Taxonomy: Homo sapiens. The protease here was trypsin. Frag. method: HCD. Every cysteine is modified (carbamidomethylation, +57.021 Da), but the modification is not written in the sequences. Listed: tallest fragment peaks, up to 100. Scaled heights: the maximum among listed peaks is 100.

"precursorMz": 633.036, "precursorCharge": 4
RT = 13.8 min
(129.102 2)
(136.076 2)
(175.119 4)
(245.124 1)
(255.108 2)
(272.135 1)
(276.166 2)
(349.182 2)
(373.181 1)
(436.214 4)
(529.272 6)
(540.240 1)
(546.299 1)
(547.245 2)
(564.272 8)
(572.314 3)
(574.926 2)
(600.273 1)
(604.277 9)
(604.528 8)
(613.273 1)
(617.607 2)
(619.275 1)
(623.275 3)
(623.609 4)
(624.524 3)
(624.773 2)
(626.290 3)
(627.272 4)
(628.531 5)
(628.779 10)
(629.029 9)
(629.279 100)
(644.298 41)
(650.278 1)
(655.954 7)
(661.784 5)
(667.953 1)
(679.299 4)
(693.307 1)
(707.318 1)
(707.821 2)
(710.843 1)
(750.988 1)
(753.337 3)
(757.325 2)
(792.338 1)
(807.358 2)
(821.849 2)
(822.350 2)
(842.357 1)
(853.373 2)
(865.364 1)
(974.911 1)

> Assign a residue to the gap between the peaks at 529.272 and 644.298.
The step is 115.026; aspartate (D) has residue mass 115.027 and matches it.

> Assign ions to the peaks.
136.08 = imm(Y) | 175.12 = y1 | 245.12 = y2-NH3 | 255.11 = b2-NH3 | 272.14 = b2 | 349.18 = y3 | 373.18 = a3 | 436.21 = y4 | 529.27 = b4 | 547.25 = y5-NH3 | 564.27 = y5 | 574.93 = b13 3+ | 600.27 = y14 3+ | 604.28 = y19 4+ | 604.53 = y19 4+ iso1 | 617.61 = b14 3+ | 626.29 = b5-H2O | 627.27 = b5-NH3 | 628.53 = parent-H2O 4+ | 628.78 = parent-NH3 4+ | 629.03 = parent-NH3 4+ iso1 | 629.28 = y15 3+ | 644.30 = b5 | 655.95 = b15 3+ | 679.30 = y6 | 707.32 = b11-NH3 2+ | 707.82 = b11-NH3 2+ iso1 | 753.34 = y18 3+ | 757.33 = y12 2+ | 807.36 = y7 | 821.85 = y13 2+ | 822.35 = y13 2+ iso1 | 853.37 = b13-NH3 2+ | 974.91 = b15-NH3 2+

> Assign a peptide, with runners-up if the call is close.
DREKDSREEREYEQDQSSSR (secure)